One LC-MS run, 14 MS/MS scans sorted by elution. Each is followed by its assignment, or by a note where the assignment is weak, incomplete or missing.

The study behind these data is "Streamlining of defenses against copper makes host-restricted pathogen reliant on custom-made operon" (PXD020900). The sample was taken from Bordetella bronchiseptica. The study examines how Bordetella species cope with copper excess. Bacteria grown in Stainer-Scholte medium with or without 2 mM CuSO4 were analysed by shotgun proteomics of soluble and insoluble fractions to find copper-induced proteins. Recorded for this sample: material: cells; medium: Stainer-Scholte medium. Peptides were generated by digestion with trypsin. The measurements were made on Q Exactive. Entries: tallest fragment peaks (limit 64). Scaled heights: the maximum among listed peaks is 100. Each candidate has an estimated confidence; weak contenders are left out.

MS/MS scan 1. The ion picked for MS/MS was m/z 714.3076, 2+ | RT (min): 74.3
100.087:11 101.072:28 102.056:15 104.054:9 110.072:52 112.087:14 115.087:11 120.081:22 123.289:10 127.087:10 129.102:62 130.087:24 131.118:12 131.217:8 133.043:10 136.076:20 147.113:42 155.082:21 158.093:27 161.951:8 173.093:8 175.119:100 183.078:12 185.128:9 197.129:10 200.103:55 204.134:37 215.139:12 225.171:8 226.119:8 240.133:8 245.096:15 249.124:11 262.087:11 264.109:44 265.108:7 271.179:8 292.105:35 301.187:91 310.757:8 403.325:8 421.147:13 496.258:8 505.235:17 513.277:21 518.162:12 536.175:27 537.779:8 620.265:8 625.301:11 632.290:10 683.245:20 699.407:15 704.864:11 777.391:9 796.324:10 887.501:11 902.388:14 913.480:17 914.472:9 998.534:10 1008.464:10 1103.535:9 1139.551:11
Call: D[Dehydrated]GHEDFLESDPGK
Certainty: favoured
Assigned peaks: 301.19 -> y3; 129.10 -> y1-18; 110.07 -> immonium H; 264.11 -> a3; 147.11 -> y1; 204.13 -> y2; 292.11 -> b3; 536.18 -> b5; 130.09 -> y1-17; 120.08 -> immonium F; 683.25 -> b6; 102.06 -> immonium E; 421.15 -> b4; 518.16 -> b5-18; 796.32 -> b7; 632.29 -> y6

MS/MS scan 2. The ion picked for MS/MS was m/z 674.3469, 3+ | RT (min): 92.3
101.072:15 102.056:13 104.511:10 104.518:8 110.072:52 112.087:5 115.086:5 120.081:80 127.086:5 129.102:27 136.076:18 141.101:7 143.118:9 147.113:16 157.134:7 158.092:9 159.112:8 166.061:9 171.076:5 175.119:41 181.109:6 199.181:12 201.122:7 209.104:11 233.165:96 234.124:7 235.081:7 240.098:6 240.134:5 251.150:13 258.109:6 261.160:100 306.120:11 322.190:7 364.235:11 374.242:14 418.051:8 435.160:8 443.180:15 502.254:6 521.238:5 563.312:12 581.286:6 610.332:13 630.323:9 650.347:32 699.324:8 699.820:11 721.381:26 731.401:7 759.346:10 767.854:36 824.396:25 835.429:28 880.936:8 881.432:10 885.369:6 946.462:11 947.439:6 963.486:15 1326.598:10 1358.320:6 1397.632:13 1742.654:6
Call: IFILHAD[Dehydrated]HEQNASTSTVR
Certainty: favoured
Close rivals: IFILHADHE[Dehydrated]QNASTSTVR [outside chance]
Assigned peaks for the first candidate: 261.16 -> b2; 233.17 -> a2; 120.08 -> immonium F; 110.07 -> immonium H; 175.12 -> y1; 767.85 -> y14^2; 650.35 -> y6; 835.43 -> y8; 721.38 -> y7; 824.40 -> y15^2; 963.49 -> y9; 101.07 -> immonium Q; 443.18 -> internal HAD[Dehydrated]H; 374.24 -> b3; 102.06 -> immonium E; 1397.63 -> y13; 251.15 -> internal LH; 563.31 -> y5; 209.10 -> internal HA; 364.24 -> internal ILH; 699.82 -> y13^2 13C; 946.46 -> y9-17; 306.12 -> internal HAD[Dehydrated]; 881.43 -> y16^2 13C; 1326.60 -> y12; 759.35 -> y14-17^2; 158.09 -> y1-17; 435.16 -> internal AD[Dehydrated]HE; 880.94 -> y16^2; 699.32 -> y13^2; 201.12 -> internal TV; 322.19 -> internal LHA; 235.08 -> internal D[Dehydrated]H; 258.11 -> internal EQ; 240.10 -> internal EQ-18; 181.11 -> internal HA-28; 112.09 -> immonium R-17

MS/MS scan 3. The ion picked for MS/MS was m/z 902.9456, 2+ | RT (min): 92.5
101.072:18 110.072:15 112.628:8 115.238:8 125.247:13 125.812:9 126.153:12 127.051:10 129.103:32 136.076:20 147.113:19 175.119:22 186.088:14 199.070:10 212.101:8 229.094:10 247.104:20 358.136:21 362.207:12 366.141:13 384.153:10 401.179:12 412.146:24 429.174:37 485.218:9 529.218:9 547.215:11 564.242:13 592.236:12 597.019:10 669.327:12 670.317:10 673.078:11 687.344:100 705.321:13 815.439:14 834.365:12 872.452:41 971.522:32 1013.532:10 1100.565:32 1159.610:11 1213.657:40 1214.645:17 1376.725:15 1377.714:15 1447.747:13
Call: N[Deamidated]GGQAYLEVGKPNNGGTK
Certainty: uncertain
Close rivals: NGGQ[Deamidated]AYLEVGKPNNGGTK [uncertain]
Assigned peaks for the first candidate: 687.34 -> y7; 872.45 -> y9; 1213.66 -> y12; 429.17 -> b5; 1100.57 -> y11; 129.10 -> y1-18; 971.52 -> y10; 412.15 -> b5-17; 358.14 -> b4; 136.08 -> immonium Y; 147.11 -> y1; 101.07 -> immonium Q; 1376.73 -> y13; 186.09 -> internal GQ; 815.44 -> y8; 564.24 -> a6; 705.32 -> b7; 1447.75 -> y14; 362.21 -> y4; 834.37 -> b8; 669.33 -> y7-18; 592.24 -> b6; 401.18 -> a5; 229.09 -> internal NN; 670.32 -> y7-17

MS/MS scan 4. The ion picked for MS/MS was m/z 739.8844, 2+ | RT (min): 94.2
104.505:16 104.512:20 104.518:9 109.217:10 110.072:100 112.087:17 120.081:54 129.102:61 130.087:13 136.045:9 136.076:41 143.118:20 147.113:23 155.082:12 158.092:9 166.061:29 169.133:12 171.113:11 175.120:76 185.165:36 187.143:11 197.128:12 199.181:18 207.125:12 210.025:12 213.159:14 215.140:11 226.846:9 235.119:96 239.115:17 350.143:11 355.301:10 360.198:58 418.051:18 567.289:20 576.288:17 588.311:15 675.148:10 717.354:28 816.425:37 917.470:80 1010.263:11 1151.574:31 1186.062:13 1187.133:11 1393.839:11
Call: IVDPHTVEIN[Deamidated]GQR
Certainty: secure
Assigned peaks: 110.07 -> immonium H; 235.12 -> internal PH; 917.47 -> y8; 175.12 -> y1; 360.20 -> y3; 816.43 -> y7; 185.17 -> a2; 1151.57 -> y10; 717.35 -> y6; 567.29 -> y10-18^2; 239.12 -> internal HT; 576.29 -> y10^2; 112.09 -> immonium R-17; 588.31 -> y5; 213.16 -> b2; 207.13 -> internal PH-28; 158.09 -> y1-17

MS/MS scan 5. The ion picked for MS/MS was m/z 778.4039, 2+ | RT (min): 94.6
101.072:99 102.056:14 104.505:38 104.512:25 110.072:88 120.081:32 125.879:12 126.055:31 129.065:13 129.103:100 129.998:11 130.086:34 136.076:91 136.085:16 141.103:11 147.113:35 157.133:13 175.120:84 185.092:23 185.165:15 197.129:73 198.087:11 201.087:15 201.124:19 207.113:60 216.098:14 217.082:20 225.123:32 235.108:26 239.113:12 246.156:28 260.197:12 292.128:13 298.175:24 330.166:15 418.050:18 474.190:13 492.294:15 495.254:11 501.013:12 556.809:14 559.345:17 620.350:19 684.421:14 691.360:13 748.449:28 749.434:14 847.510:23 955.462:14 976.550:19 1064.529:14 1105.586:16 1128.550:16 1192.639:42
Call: AYQSEEVKQFVAR picked at isotope +1
Certainty: secure
Assigned peaks: 101.07 -> immonium Q; 136.08 -> immonium Y; 175.12 -> y1; 207.11 -> a2; 1192.64 -> y10; 120.08 -> immonium F; 748.45 -> y6; 246.16 -> y2; 235.11 -> b2; 847.51 -> y7; 620.35 -> y5; 976.55 -> y8; 1105.59 -> y9; 492.29 -> y4; 102.06 -> immonium E

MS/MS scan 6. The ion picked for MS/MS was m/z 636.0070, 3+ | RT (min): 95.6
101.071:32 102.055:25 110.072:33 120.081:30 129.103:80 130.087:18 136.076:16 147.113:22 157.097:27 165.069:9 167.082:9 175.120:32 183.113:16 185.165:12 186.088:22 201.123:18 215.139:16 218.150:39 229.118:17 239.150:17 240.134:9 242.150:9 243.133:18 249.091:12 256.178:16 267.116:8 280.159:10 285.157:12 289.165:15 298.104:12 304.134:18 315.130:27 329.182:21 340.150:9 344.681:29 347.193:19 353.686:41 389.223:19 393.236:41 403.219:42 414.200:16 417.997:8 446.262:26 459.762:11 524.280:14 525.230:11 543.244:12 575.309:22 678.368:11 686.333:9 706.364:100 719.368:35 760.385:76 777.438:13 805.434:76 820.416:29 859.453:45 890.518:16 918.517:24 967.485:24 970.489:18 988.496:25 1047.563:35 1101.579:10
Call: VRHPSEVLQ[Deamidated]VGQEVEAK
Certainty: secure
Assigned peaks: 706.36 -> b6; 129.10 -> y1-18; 760.39 -> y7; 805.43 -> b7; 859.45 -> y8; 403.22 -> b7^2; 393.24 -> b3; 353.69 -> b6^2; 218.15 -> y2; 1047.56 -> b9; 110.07 -> immonium H; 101.07 -> immonium Q; 120.08 -> b2-17^2; 344.68 -> b6-18^2; 157.10 -> internal VG; 315.13 -> internal GQE; 446.26 -> y4; 102.06 -> immonium E; 988.50 -> y9; 918.52 -> b8; 575.31 -> y5; 186.09 -> internal GQ; 147.11 -> y1; 329.18 -> y3-18; 347.19 -> y3; 243.13 -> internal LQ[Deamidated]; 201.12 -> y2-17; 970.49 -> y9-18; 130.09 -> y1-17; 239.15 -> b2-17; 229.12 -> internal EV; 414.20 -> internal Q[Deamidated]VGQ; 215.14 -> internal LQ[Deamidated]-28; 256.18 -> b2; 890.52 -> a8; 289.17 -> b5^2; 524.28 -> b9^2; 777.44 -> a7; 285.16 -> internal VGQ; 459.76 -> b8^2; 678.37 -> a6; 1101.58 -> y10; 280.16 -> b5-18^2; 686.33 -> y6-17

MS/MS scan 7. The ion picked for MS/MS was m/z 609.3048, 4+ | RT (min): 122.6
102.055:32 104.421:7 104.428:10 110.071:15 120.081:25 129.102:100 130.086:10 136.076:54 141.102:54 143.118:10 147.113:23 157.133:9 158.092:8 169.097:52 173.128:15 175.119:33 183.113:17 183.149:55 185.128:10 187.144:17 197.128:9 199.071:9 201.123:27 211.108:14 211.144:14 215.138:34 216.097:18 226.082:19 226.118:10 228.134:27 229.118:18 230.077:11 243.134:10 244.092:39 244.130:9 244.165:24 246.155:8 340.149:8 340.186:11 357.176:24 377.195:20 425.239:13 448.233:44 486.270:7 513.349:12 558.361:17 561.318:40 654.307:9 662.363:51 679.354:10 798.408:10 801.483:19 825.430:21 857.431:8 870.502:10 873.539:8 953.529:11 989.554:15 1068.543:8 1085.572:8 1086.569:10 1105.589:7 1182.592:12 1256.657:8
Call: APIENEANN[Deamidated]GLKNDKYTLAMAR
Certainty: probable
Assigned peaks: 136.08 -> immonium Y; 141.10 -> a2; 169.10 -> b2; 662.36 -> y6; 448.23 -> y4; 561.32 -> y5; 175.12 -> y1; 102.06 -> immonium E; 357.18 -> internal IEN; 825.43 -> y7; 377.20 -> y3; 1182.59 -> y10; 340.19 -> internal PIE; 953.53 -> y8; 798.41 -> y14^2; 654.31 -> b6; 158.09 -> y1-17; 1068.54 -> y9; 246.16 -> y2

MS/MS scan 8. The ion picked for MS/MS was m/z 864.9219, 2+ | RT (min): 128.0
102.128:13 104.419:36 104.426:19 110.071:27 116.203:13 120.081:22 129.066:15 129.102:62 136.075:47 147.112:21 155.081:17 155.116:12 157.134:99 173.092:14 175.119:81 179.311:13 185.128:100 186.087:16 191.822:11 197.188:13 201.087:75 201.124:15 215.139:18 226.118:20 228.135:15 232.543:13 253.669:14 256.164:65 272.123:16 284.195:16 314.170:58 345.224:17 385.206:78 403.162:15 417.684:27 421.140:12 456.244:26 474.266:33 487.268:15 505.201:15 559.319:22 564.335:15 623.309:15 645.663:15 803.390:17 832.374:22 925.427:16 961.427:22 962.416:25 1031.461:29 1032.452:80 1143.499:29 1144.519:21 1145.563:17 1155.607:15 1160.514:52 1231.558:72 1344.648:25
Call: AIAELAQAEQN[Deamidated]DEVAR
Certainty: uncertain
Close rivals: AIAELAQAEQ[Deamidated]NDEVAR [outside chance]
Assigned peaks for the first candidate: 185.13 -> b2; 157.13 -> a2; 175.12 -> y1; 1032.45 -> y9; 385.21 -> b4; 201.09 -> internal AE; 1231.56 -> y11; 256.16 -> b3; 314.17 -> internal IAE; 1160.51 -> y10; 474.27 -> y4; 1143.50 -> y10-17; 1344.65 -> y12; 832.37 -> y7; 961.43 -> y8; 345.22 -> y3; 173.09 -> internal AE-28

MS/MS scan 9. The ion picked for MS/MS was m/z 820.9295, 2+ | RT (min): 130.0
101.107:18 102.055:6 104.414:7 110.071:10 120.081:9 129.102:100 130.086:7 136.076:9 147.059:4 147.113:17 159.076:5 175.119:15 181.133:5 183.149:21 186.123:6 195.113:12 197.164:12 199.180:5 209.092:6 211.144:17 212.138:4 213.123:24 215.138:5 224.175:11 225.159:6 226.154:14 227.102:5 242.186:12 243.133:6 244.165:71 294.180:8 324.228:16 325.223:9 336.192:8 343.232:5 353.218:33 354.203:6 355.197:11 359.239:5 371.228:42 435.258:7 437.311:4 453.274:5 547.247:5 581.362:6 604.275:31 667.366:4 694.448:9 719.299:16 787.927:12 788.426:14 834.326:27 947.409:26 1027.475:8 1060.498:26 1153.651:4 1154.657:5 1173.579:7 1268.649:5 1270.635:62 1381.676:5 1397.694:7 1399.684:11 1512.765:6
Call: KLEPILIDDGC[Propionamide]EPK
Certainty: probable
Assigned peaks: 129.10 -> y1-18; 244.17 -> y2; 1270.64 -> y11; 371.23 -> b3; 353.22 -> b3-18; 604.28 -> y5; 834.33 -> y7; 947.41 -> y8; 1060.50 -> y9; 183.15 -> internal PI-28; 101.11 -> a1; 211.14 -> internal PI; 147.11 -> y1; 324.23 -> internal PIL; 719.30 -> y6; 226.15 -> y2-18; 242.19 -> b2; 1399.68 -> y12; 224.18 -> b2-18; 355.20 -> y3-18; 694.45 -> b6; 1173.58 -> y10; 1397.69 -> b12; 130.09 -> y1-17; 354.20 -> b3-17; 209.09 -> internal EP-18; 225.16 -> b2-17; 243.13 -> internal LE; 102.06 -> immonium E; 581.36 -> b5; 1512.77 -> y13; 215.14 -> internal LE-28; 1381.68 -> y12-18; 343.23 -> a3; 1268.65 -> b11; 227.10 -> internal EP; 547.25 -> y4; 453.27 -> b8-17^2; 437.31 -> internal PILI; 667.37 -> internal PILIDD

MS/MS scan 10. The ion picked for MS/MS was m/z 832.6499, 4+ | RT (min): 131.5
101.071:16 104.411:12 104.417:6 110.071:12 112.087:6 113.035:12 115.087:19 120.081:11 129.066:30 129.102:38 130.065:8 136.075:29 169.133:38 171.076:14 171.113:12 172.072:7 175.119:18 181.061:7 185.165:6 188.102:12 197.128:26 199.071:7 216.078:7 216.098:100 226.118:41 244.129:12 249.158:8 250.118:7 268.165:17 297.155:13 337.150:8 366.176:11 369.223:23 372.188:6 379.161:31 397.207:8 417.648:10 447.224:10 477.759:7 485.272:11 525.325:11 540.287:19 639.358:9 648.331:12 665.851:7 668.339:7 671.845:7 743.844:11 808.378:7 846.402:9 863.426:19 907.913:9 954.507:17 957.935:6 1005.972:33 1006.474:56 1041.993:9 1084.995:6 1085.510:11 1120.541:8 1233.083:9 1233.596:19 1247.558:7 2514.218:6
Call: no confident match

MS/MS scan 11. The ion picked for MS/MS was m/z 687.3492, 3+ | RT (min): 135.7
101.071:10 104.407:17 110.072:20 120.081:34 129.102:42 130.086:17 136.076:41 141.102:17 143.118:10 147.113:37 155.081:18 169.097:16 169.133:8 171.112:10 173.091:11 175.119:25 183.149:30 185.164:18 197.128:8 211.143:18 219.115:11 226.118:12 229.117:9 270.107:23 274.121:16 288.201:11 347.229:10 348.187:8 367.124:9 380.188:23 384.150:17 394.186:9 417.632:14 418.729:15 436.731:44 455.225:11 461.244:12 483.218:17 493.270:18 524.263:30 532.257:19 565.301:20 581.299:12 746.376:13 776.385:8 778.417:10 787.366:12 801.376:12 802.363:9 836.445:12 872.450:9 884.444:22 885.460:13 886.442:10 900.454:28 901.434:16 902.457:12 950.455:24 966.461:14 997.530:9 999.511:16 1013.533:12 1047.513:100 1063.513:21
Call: LPADKEM[Oxidation]VLPGDNVSMTVK
Certainty: secure
Assigned peaks: 1047.51 -> y10; 129.10 -> y1-18; 147.11 -> y1; 183.15 -> a2; 524.26 -> y10^2; 900.45 -> b8; 950.46 -> y9; 270.11 -> internal PGD; 565.30 -> y5; 211.14 -> b2; 384.15 -> internal PGDN; 483.22 -> internal PGDNV; 130.09 -> y1-17; 801.38 -> b7; 836.45 -> b8-64; 461.24 -> y4-17; 1013.53 -> b9; 347.23 -> y3; 778.42 -> y7; 872.45 -> a8

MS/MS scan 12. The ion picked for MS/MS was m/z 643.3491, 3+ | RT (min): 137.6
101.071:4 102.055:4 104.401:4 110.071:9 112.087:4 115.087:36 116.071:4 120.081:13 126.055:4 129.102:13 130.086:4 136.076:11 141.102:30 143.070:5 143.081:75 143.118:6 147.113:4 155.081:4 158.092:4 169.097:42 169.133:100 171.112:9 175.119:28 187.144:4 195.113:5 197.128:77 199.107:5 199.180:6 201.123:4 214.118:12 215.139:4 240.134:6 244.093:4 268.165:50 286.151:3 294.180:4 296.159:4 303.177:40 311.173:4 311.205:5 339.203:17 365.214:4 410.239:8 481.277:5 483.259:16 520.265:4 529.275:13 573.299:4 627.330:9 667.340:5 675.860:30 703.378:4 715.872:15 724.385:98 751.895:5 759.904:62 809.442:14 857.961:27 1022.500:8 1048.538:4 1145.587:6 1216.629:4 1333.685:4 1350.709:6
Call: AAAPVAPPTLSLD[Dehydrated]GRPEQR
Certainty: favoured
Close rivals: AAAPVAPPTLS[Dehydrated]LDGRPEQR [outside chance]
Assigned peaks for the first candidate: 169.13 -> internal PV-28; 724.39 -> y13^2; 197.13 -> internal PV; 143.08 -> b2; 759.90 -> y14^2; 268.17 -> internal APV; 169.10 -> internal AP; 303.18 -> y2; 115.09 -> a2; 141.10 -> internal AP-28; 675.86 -> y12^2; 175.12 -> y1; 857.96 -> y16^2; 339.20 -> internal AAPV; 715.87 -> y13-17^2; 809.44 -> y15^2; 529.28 -> y4; 214.12 -> b3; 627.33 -> y11^2; 171.11 -> internal VA; 410.24 -> b5; 1022.50 -> y9-17; 240.13 -> internal AAP; 143.12 -> internal VA-28; 1350.71 -> y12; 481.28 -> b6; 199.11 -> internal PT; 195.11 -> internal PP; 667.34 -> y12-17^2; 102.06 -> immonium E; 215.14 -> internal TL; 201.12 -> internal LS; 311.17 -> b4; 1333.69 -> y12-17; 296.16 -> internal PPT; 158.09 -> y1-17; 101.07 -> immonium Q; 187.14 -> internal TL-28; 520.27 -> y9^2; 112.09 -> immonium R-17; 286.15 -> y2-17

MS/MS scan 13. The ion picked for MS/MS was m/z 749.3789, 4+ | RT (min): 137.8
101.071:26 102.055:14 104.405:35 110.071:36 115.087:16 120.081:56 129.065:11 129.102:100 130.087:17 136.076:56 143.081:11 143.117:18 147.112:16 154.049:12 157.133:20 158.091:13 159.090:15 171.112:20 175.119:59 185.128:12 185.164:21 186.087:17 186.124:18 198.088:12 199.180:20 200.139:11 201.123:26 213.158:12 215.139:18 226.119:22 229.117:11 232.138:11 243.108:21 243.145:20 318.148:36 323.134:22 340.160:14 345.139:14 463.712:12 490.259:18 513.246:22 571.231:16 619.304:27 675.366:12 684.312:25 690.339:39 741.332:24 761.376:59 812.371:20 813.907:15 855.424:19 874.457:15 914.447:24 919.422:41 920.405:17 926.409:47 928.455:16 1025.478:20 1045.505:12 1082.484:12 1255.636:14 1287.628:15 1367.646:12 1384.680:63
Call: HM[Oxidation]ANTLGANVLIDNKPGANGNIAAEEVSR picked at isotope +2
Certainty: probable
Assigned peaks: 1384.68 -> y14; 175.12 -> y1; 761.38 -> y7; 926.41 -> b9; 690.34 -> y6; 110.07 -> immonium H; 619.30 -> y5; 684.31 -> b6; 741.33 -> b7; 226.12 -> internal PGA; 513.25 -> b10^2; 243.11 -> internal GAN; 1025.48 -> b10; 812.37 -> b8; 490.26 -> y4; 571.23 -> b5; 874.46 -> y8; 1287.63 -> y13; 813.91 -> y16^2; 102.06 -> immonium E; 340.16 -> internal PGAN; 158.09 -> y1-17; 463.71 -> b9^2; 1367.65 -> y14-17

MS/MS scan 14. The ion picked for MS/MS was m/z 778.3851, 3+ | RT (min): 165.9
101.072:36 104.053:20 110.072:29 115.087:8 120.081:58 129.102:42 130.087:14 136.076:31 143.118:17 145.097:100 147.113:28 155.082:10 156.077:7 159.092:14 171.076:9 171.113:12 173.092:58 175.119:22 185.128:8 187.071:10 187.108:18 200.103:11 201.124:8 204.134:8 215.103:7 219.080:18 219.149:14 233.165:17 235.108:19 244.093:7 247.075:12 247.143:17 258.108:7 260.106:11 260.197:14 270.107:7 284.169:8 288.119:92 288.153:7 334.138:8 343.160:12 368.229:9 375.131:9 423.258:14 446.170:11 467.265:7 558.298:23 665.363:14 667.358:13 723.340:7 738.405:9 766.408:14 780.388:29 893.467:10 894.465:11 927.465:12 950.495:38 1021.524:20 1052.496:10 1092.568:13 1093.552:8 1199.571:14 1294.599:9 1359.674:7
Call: TADMQAVEKD[Dehydrated]GIAAGLDNQYLK
Certainty: favoured
Close rivals: TADMQAVE[Dehydrated]KDGIAAGLDNQYLK [outside chance]
Assigned peaks for the first candidate: 145.10 -> a2; 288.12 -> b3; 173.09 -> b2; 129.10 -> y1-18; 950.50 -> y8; 101.07 -> immonium Q; 136.08 -> immonium Y; 780.39 -> y6; 147.11 -> y1; 104.05 -> immonium M; 1021.52 -> y9; 219.08 -> internal DM-28; 143.12 -> internal AV-28; 260.20 -> y2; 665.36 -> y5; 130.09 -> y1-17; 423.26 -> y3; 1092.57 -> y10; 171.11 -> internal AV; 343.16 -> internal LDN; 247.08 -> internal DM; 200.10 -> internal QA; 446.17 -> internal ADMQ; 260.11 -> internal MQ; 155.08 -> b2-18; 187.07 -> internal AD; 893.47 -> y7; 375.13 -> internal DMQ; 1294.60 -> b13-18; 185.13 -> internal IA; 270.11 -> b3-18